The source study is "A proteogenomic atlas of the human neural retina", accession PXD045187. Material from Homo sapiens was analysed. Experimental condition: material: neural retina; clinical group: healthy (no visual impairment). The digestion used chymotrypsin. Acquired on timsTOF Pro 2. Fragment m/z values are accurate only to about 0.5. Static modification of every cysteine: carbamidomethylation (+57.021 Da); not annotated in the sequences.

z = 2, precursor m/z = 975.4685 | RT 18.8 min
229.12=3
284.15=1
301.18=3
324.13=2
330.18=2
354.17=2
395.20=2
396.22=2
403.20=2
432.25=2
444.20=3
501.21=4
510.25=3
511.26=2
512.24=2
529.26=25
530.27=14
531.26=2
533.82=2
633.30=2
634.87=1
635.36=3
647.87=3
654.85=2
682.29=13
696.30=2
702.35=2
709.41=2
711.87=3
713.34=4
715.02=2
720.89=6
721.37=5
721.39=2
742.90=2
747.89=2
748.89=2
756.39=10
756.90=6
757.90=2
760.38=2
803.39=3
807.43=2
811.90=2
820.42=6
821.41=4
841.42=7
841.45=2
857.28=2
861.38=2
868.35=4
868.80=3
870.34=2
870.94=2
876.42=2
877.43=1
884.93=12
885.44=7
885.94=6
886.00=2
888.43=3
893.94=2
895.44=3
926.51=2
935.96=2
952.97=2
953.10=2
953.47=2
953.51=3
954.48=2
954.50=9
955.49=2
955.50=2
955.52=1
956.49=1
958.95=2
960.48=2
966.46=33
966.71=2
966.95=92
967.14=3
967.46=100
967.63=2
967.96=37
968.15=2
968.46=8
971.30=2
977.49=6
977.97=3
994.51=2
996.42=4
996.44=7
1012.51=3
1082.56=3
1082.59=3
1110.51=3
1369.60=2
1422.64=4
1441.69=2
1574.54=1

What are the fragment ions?
510.25 = y5, 682.29 = y7 +GD, 868.35 = y8 +W, 996.44 = y9 +K, 529.26 = b4, 713.34 = b6 +PS, 841.42 = b7 +K, 954.50 = b8 +I, 1082.56 = b9 +K, 756.39 = b13^2, 884.93 = b16^2 +GAE, 512.24 = b4-NH3, 696.30 = b6-NH3, 1422.64 = b12-H2O, 501.21 = a4, 966.95 = prec-H2O^2, 955.49 = b8 M+1

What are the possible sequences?
QERDPSKIKWGDAGAEY
Probability: 99%